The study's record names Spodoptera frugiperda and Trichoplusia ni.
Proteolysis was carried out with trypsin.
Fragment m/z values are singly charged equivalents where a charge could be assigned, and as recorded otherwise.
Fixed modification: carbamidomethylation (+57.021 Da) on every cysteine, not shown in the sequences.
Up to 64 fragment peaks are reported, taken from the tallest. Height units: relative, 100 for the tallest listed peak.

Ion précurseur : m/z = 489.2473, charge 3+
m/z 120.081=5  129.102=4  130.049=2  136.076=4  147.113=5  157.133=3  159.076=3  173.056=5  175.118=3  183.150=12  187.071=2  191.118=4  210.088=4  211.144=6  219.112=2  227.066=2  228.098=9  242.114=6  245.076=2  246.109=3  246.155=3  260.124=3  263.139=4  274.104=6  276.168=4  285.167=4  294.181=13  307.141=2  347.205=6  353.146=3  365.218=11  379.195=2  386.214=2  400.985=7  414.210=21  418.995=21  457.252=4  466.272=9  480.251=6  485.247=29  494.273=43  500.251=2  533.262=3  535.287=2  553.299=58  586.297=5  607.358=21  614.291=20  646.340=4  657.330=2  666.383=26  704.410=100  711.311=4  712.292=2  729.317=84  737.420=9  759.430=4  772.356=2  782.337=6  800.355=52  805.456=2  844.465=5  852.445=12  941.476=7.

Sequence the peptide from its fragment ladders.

The precursor m/z of 489.2473 at charge 3+ translates to a neutral mass of 1464.720 Da.

y ions in order from the C-terminus, measured from water plus a proton (19.018):
y1 147.113: +128.095 = K
y2 294.181: +147.068 = F
y3 365.218: +71.037 = A
y5 553.299: +188.081 = a gap consistent with G + M, or S + T
y6 666.383: +113.084 = L/I
y7 737.420: +71.037 = A
y8 852.445: +115.025 = D
Remainder from the last y ion to MH+: 613.28 = residues left unassigned

Reading from the N-terminal end, the b series starts at a proton (1.007):
b2 285.167: +284.160 = a gap consistent with Q + R
b3 414.210: +129.043 = E
b4 485.247: +71.037 = A
b5 614.291: +129.044 = E
b6 729.317: +115.026 = D
b7 800.355: +71.038 = A

The steps fix <284.160>EAEDAL<188.081>AFK, where a mass stands for residues that they leave open. I and L are not distinguished.

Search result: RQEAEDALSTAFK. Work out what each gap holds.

284.160 = RQ (calculated 284.160)
188.081 = ST (calculated 188.080)
Peptide mass: 1464.721 Da (calculated).

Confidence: 99%
Interpreted peaks: 120.081 -> imm. F, 129.102 -> y1-18, 147.113 -> y1, 159.076 -> int DA-28, 187.071 -> int DA, 191.118 -> int AF-28, 219.112 -> int AF, 227.066 -> int ED-18, 242.114 -> int STA-18, 245.076 -> int ED, 260.124 -> int STA, 285.167 -> b2, 294.181 -> y2, 347.205 -> y3-18, 365.218 -> y3, 386.214 -> a3, 414.210 -> b3, 457.252 -> a4, 485.247 -> b4, 535.287 -> y5-18, 553.299 -> y5, 586.297 -> a5, 614.291 -> b5, 666.383 -> y6, 711.311 -> b6-18, 712.292 -> b6-17, 729.317 -> b6, 737.420 -> y7, 772.356 -> a7, 782.337 -> b7-18, 800.355 -> b7, 852.445 -> y8